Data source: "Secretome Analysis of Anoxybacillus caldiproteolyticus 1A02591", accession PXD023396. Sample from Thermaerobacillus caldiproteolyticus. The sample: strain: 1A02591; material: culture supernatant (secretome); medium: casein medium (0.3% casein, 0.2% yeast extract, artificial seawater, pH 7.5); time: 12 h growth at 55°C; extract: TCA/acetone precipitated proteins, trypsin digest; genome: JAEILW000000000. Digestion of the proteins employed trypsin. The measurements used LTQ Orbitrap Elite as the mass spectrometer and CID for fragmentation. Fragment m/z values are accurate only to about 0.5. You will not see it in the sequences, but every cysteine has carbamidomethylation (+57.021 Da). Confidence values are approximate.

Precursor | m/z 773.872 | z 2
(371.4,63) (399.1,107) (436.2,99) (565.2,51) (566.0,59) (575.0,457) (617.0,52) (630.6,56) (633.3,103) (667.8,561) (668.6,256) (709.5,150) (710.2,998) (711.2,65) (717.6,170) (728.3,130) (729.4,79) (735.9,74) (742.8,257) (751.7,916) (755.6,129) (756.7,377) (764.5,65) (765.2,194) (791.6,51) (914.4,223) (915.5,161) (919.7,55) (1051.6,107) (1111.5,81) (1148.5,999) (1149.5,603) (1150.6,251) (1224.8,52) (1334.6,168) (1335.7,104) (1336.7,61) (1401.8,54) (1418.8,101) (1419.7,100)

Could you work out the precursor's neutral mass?
Take the m/z, subtract 1.00728, multiply what remains by 2, and you get 1545.729 Da.

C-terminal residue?
Lysine (K).

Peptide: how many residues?
The peptide is 13 residues long.

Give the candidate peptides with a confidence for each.
  LVGEPHWYEMSAK: 99%

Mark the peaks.
371.4 a4+, 399.1 b4+, 436.2 y4+, 565.2 y5+, 566.0 y9-H2O++, 575.0 y9++, 633.3 b6+, 667.8 y11++, 717.6 y12++, 728.3 y6+, 729.4 y6+ 13C, 791.6 a7+, 914.4 y7+, 915.5 y7+ 13C, 1051.6 y8+, 1111.5 b9+, 1148.5 y9+, 1149.5 y9+ 13C, 1224.8 b10-H2O+, 1334.6 y11+, 1335.7 y11+ 13C

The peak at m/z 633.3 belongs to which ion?
That peak, m/z 633.3, is b6+: the first 6 residues (LVGEPH), charge 1+.

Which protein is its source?
Citrate synthase (HNR31_000537, A0A7V9Z4C9), residues 280 to 292.

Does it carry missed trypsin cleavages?
Zero.